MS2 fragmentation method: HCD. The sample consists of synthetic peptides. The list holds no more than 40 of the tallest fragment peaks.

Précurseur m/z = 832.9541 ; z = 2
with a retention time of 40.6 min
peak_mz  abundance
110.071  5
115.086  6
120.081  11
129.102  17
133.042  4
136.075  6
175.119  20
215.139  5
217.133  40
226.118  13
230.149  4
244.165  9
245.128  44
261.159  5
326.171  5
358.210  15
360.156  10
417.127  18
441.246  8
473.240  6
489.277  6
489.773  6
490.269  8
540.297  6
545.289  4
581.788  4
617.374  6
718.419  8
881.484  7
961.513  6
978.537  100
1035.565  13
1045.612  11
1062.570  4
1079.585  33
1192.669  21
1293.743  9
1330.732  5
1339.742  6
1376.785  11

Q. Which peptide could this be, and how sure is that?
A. LDPFLTPYTKINSR
Match probability: 0.99

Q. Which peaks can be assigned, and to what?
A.
175.119 y1
489.277 y4
617.374 y5
718.419 y6
881.484 y7
441.246 y7^2
978.537 y8
489.773 y8^2
1079.585 y9
540.297 y9^2
1192.669 y10
1339.742 y11
326.171 b3
473.240 b4
961.513 y8-17
215.139 int. LT
217.133 int. PF-28
230.149 int. TK
245.128 int. PF
261.159 int. FL
358.210 int. PFL
360.156 int. DPF
490.269 int. PYTK
120.081 imm(F)
136.075 imm(Y)

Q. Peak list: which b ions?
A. b3 and b4.